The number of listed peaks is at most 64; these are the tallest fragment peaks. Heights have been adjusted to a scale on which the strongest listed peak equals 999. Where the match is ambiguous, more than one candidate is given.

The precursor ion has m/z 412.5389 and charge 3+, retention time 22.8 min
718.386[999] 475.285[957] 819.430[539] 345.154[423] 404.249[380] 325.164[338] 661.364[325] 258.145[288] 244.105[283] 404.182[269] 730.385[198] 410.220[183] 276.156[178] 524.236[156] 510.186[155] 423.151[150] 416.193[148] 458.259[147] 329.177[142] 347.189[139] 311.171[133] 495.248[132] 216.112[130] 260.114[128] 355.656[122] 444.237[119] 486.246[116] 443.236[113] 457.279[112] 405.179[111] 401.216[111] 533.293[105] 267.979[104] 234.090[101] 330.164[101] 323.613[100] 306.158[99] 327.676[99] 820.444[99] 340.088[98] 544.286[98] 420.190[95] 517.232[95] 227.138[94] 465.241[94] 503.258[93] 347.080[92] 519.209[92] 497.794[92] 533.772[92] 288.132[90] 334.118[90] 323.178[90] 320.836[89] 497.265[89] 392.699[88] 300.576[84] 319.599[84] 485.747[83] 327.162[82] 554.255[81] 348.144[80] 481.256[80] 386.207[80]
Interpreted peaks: {"216.112": "int. GW-CO", "244.105": "int. GW", "258.145": "y2-H2O", "276.156": "y2", "288.132": "int. TW", "345.154": "int. WTG", "401.216": "y7-H2O 2+", "404.249": "y3", "410.220": "y7 2+", "416.193": "int. TGWA", "443.236": "int. GWAK", "457.279": "y4-H2O", "458.259": "y4-NH3", "475.285": "y4", "503.258": "y8 2+", "661.364": "y5", "718.386": "y6", "819.430": "y7"}
Proposed sequence: ETWTGWAKEK - 99%
Molecular formula: C57H82N14O17
Theoretical neutral mass: 1234.5982 Da
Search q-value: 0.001
Observed mass: 1234.595 Da
Specificity: one end was not made by the enzyme
Residues whose order the peaks leave open: E1-T2, E9-K10

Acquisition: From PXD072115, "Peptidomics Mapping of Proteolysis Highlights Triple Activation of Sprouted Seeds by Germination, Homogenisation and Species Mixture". What were the spectra measured on? timsTOF Pro.